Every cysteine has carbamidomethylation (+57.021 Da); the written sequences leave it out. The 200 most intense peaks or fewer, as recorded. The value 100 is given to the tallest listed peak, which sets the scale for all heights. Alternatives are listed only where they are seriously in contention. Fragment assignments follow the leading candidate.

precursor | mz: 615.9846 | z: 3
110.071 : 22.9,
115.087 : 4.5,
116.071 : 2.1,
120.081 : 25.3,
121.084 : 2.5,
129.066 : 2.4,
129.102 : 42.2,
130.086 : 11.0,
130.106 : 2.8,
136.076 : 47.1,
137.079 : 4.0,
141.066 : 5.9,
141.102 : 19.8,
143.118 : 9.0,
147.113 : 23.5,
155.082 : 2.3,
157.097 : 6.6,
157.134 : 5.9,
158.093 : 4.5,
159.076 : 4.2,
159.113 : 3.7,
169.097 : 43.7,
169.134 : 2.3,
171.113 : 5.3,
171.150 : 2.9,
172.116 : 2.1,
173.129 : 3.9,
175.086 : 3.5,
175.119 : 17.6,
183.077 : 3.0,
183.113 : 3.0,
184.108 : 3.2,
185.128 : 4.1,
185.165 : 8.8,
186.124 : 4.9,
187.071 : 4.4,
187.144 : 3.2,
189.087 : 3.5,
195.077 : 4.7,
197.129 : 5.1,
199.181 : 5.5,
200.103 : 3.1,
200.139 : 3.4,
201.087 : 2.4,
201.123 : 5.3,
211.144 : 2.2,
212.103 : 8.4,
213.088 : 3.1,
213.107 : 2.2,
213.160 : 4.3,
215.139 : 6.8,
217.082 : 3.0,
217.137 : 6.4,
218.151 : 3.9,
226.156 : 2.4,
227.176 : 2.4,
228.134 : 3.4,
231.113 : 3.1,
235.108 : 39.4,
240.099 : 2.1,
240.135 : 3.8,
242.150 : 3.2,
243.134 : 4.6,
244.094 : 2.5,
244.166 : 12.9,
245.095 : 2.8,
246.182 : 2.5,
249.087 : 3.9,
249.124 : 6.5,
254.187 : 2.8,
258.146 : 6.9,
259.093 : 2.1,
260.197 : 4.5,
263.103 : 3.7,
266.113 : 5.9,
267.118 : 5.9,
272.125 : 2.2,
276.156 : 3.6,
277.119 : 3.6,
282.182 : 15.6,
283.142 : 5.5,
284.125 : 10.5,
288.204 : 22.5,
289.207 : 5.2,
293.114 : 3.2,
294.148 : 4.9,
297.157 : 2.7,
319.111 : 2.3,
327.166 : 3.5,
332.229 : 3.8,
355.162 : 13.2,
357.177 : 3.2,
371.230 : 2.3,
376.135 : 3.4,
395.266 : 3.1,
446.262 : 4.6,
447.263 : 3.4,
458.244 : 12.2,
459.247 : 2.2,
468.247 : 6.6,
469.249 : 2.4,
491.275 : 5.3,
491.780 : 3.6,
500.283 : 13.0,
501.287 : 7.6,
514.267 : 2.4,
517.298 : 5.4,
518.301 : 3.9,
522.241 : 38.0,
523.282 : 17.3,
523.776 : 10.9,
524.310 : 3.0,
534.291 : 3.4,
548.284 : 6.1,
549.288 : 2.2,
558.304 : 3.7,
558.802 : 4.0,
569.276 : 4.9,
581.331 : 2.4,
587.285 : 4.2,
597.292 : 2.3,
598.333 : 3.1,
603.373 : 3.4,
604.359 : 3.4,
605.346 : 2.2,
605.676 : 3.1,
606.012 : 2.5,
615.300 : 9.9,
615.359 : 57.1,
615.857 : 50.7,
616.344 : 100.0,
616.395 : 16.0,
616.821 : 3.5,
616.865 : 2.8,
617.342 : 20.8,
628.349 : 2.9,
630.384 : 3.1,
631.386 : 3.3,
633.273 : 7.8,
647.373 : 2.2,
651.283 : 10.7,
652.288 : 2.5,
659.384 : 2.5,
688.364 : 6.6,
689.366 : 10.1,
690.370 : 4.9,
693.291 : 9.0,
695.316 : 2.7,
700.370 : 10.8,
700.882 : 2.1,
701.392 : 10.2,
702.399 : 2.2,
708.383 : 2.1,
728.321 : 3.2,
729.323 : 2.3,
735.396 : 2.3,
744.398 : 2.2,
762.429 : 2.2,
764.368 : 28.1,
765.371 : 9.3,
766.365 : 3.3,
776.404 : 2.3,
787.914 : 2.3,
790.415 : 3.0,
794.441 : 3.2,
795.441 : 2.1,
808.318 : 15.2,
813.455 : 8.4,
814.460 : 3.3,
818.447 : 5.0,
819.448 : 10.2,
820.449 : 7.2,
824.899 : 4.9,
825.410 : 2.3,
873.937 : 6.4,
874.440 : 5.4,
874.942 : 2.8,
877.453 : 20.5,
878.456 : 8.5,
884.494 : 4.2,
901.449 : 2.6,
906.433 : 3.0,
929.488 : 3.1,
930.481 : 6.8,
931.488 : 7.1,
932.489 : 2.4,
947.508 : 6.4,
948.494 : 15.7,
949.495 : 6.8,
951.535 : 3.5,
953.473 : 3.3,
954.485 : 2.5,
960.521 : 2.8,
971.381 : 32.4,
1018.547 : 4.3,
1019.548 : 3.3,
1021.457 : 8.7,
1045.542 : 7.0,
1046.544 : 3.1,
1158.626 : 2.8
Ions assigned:
- y1 +K, 147.113
- y3 +GK, 332.229
- y5 +SD, 534.291
- y6 +L, 647.373
- y7 +F, 794.441
- y9 +NH, 1045.542
- y10 +I, 1158.626
- y12^2 +LE, 700.882
- y13^2 +S, 744.398
- y14^2 +S, 787.914
- y16^2 +GD, 873.937
- b2 +VG, 157.097
- b3 +D, 272.125
- y1-NH3, 130.086
- y9-H2O^2, 514.267
- y13-H2O^2, 735.396
- a2, 129.102
- imm(H), 110.071
- imm(F), 120.081
- imm(F) isotope, 121.084
- a2 isotope, 130.106
- y7 isotope, 795.441
- y16^2 isotope, 874.440
- y16^2 2nd isotope, 874.942
- y9 isotope, 1046.544
Suggested sequence: VGDSSLEINHFLSDGKK
Confidence: favoured
Observed mass: 1844.932 Da

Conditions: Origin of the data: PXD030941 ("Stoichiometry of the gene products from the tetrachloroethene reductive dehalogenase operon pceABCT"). The biological material was derived from Dehalobacter restrictus. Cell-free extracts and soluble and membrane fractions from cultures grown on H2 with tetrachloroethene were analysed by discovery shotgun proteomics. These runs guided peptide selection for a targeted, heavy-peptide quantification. The digest was prepared with trypsin. Setup: Orbitrap Exploris 480, HCD.